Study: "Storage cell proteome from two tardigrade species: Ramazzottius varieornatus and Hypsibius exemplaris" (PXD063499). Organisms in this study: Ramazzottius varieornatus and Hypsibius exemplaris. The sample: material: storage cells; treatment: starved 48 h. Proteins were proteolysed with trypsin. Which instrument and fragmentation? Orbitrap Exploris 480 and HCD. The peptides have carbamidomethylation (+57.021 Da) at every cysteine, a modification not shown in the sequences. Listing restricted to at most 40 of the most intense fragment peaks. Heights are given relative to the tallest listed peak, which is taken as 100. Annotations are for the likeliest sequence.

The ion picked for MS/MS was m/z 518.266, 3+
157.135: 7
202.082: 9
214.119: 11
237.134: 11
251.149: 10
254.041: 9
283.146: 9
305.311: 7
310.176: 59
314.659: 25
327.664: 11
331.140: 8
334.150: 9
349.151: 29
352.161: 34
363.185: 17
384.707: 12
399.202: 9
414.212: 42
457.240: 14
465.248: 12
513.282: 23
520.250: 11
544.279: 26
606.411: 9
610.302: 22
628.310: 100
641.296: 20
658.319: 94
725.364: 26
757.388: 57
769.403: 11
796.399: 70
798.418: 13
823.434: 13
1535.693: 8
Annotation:
y2 +YK	310.18
y3 +F	457.24
y4 +S	544.28
y5 +N	658.32
y6 +V	757.39
b3 +YIH	414.21
b4 +V	513.28
b5 +D	628.31
b5²⁺	314.66
b6 +P	725.36
b6²⁺	363.19
b7 +A	796.40
y5-NH3	641.30
b5-H2O	610.30
NS internal	202.08
VN internal	214.12
HV internal	237.13
IH internal	251.15
NSF-H2O internal	331.14
NSF internal	349.15
HVD internal	352.16
IHVD internal	465.25
Peptide call: YIHVDPAVNSFYK (prob. 0.99)
Modified residues: none
Molecular formula: C74H105N17O20
Monoisotopic mass: 1551.7722 Da
Share of listed intensity explained: 84%
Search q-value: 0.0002
Organism: Ramazzottius varieornatus